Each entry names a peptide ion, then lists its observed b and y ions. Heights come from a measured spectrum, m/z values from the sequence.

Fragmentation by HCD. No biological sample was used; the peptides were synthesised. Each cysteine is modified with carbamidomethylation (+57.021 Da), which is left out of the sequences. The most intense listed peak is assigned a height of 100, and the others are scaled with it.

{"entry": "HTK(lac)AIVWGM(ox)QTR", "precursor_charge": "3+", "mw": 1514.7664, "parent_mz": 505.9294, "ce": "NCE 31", "peak_list": [[175.119, 49, "y1"], [202.616, 2, "y3(2+)"], [220.119, 13, "b3(2+)"], [239.114, 15, "b2"], [255.637, 16, "b4(2+)"], [276.167, 11, "y2"], [304.645, 1, "y5(2+)"], [312.179, 14, "b5(2+)"], [361.713, 1, "b6(2+)"], [397.684, 11, "y6(2+)"], [404.225, 16, "y3"], [439.230, 23, "b3"], [454.753, 5, "b7(2+)"], [483.264, 6, "b8(2+)"], [510.267, 89, "b4"], [539.279, 1, "y9(2+)"], [551.261, 13, "y4"], [608.282, 100, "y5"], [623.351, 92, "b5"], [639.337, 2, "y10(2+)"], [722.420, 57, "b6"], [794.361, 76, "y6"], [893.430, 12, "y7"], [908.499, 3, "b7"], [965.520, 1, "b8"]]}

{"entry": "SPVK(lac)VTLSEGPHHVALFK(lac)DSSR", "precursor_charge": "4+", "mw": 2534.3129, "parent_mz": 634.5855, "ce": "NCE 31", "peak_list": [[175.119, 26, "y1"], [185.092, 21, "b2"], [242.642, 1, "b4(2+)"], [262.151, 14, "y2"], [292.176, 1, "b5(2+)"], [332.667, 24, "y5(2+)"], [342.700, 1, "b6(2+)"], [349.183, 50, "y3"], [406.201, 22, "y6(2+)"], [411.219, 2, "y10(3+)"], [456.905, 2, "y11(3+)"], [462.743, 3, "y7(2+)"], [464.210, 100, "y4"], [481.253, 8, "b13(3+)"], [484.277, 33, "b4"], [489.256, 2, "y12(3+)"], [498.261, 4, "y8(2+)"], [514.275, 13, "b14(3+)"], [537.954, 17, "b15(3+)"], [547.796, 2, "y9(2+)"], [575.649, 4, "b16(3+)"], [580.288, 1, "y15(3+)"], [583.345, 21, "b5"], [617.983, 2, "y16(3+)"], [652.846, 4, "b12(2+)"], [664.326, 80, "y5"], [684.393, 17, "b6"], [691.377, 4, "b18(3+)"], [721.375, 33, "b13(2+)"], [733.381, 3, "y12(2+)"], [761.892, 28, "y13(2+)"], [770.910, 7, "b14(2+)"], [784.417, 1, "y20(3+)"], [797.477, 5, "b7"], [806.428, 59, "b15(2+)"], [811.394, 54, "y6"], [826.413, 6, "y14(2+)"], [862.970, 16, "b16(2+)"], [869.929, 30, "y15(2+)"], [884.509, 1, "b8"], [924.479, 18, "y7"], [926.471, 2, "y16(2+)"], [936.504, 7, "b17(2+)"], [976.995, 10, "y17(2+)"], [995.516, 10, "y8"], [1013.551, 1, "b9"], [1026.529, 6, "y18(2+)"], [1094.584, 6, "y9"], [1137.592, 1, "b20(2+)"], [1231.643, 6, "y10"], [1540.812, 1, "b14"]]}

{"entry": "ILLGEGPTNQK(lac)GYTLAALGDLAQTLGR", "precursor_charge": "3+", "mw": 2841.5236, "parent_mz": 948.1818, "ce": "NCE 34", "peak_list": [[175.119, 100, "y1"], [227.175, 15, "b2"], [645.368, 20, "y6"], [930.500, 93, "y9"], [1031.550, 14, "y19(2+)"], [1043.584, 67, "y10"], [1114.621, 45, "y11"], [1298.743, 16, "y13"], [1399.790, 13, "y14"]]}

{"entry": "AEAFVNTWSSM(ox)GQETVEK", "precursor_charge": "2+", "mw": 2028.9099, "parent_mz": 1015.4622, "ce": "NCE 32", "peak_list": [[147.113, 31, "y1"], [201.087, 47, "b2"], [272.124, 100, "b3"], [276.155, 27, "y2"], [375.224, 5, "y3"], [419.193, 45, "b4"], [476.271, 10, "y4"], [518.261, 17, "b5"], [605.314, 18, "y5"], [632.304, 4, "b6"], [649.290, 2, "y11(2+)"], [733.373, 26, "y6"], [790.394, 7, "y7"], [915.422, 6, "y16(2+)"], [919.431, 7, "b8"], [937.430, 12, "y8"], [1006.463, 6, "b9"], [1024.462, 39, "y9"], [1093.495, 5, "b10"], [1111.494, 45, "y10"], [1297.552, 56, "b12"], [1297.573, 56, "y11"], [1398.621, 20, "y12"], [1512.663, 47, "y13"], [1611.732, 8, "y14"], [1758.800, 11, "y15"]]}

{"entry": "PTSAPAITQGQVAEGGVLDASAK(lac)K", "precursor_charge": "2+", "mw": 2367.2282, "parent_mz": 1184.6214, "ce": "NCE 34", "peak_list": [[147.113, 21, "y1"], [199.108, 31, "b2"], [286.140, 49, "b3"], [347.229, 93, "y2"], [357.177, 69, "b4"], [418.266, 44, "y3"], [454.230, 14, "b5"], [505.298, 46, "y4"], [525.267, 56, "b6"], [576.335, 93, "y5"], [638.351, 31, "b7"], [691.362, 65, "y6"], [739.398, 13, "b8"], [804.446, 49, "y7"], [867.457, 11, "b9"], [903.515, 12, "y8"], [960.536, 26, "y9"], [1017.557, 89, "y10"], [1052.537, 18, "b11"], [1146.600, 49, "y11"], [1151.605, 11, "b12"], [1217.637, 100, "y12"], [1316.706, 32, "y13"], [1501.786, 61, "y15"], [1629.844, 15, "y16"], [1730.892, 38, "y17"], [1843.976, 17, "y18"]]}

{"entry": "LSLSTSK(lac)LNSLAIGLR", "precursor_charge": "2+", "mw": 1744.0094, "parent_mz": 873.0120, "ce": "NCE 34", "peak_list": [[175.119, 28, "y1"], [201.123, 37, "b2"], [288.203, 6, "y2"], [314.207, 6, "b3"], [345.224, 48, "y3"], [401.239, 11, "b4"], [458.309, 20, "y4"], [502.287, 2, "b5"], [529.346, 29, "y5"], [578.856, 2, "y10(2+)"], [589.319, 6, "b6"], [642.430, 14, "y6"], [729.462, 27, "y7"], [789.435, 2, "b7"], [843.505, 90, "y8"], [956.589, 100, "y9"], [1156.705, 50, "y10"], [1243.737, 76, "y11"], [1344.785, 51, "y12"], [1431.817, 60, "y13"], [1544.901, 5, "y14"], [1631.933, 2, "y15"]]}

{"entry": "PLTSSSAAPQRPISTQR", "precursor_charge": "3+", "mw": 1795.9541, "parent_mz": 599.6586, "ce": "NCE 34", "peak_list": [[175.119, 12, "y1"], [211.144, 16, "b2"], [303.178, 1, "y2"], [312.192, 4, "b3"], [399.224, 1, "b4"], [404.225, 1, "y3"], [491.257, 1, "y4"], [541.807, 6, "y9(2+)"], [577.325, 4, "y10(2+)"], [604.341, 1, "y5"], [612.844, 5, "y11(2+)"], [656.360, 10, "y12(2+)"], [699.876, 18, "y13(2+)"], [701.394, 6, "y6"], [743.392, 35, "y14(2+)"], [793.916, 100, "y15(2+)"], [850.458, 30, "y16(2+)"]]}

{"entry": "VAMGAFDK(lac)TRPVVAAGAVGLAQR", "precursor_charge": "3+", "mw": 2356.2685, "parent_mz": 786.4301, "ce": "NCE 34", "peak_list": [[171.113, 31, "b2"], [175.119, 16, "y1"], [302.153, 1, "b3"], [303.178, 2, "y2"], [359.175, 4, "b4"], [374.215, 4, "y3"], [430.212, 2, "b5"], [487.299, 4, "y4"], [544.320, 23, "y5"], [643.389, 12, "y6"], [673.350, 1, "b12(2+)"], [682.910, 7, "y14(2+)"], [714.426, 5, "y7"], [733.434, 13, "y15(2+)"], [771.447, 25, "y8"], [833.492, 33, "y16(2+)"], [842.484, 17, "y9"], [891.005, 40, "y17(2+)"], [913.521, 20, "y10"], [964.539, 67, "y18(2+)"], [1000.058, 28, "y19(2+)"], [1012.590, 9, "y11"], [1028.568, 100, "y20(2+)"], [1094.089, 48, "y21(2+)"], [1111.658, 2, "y12"], [1129.607, 23, "y22(2+)"], [1149.572, 5, "b10"], [1208.711, 16, "y13"], [1345.693, 4, "b12"]]}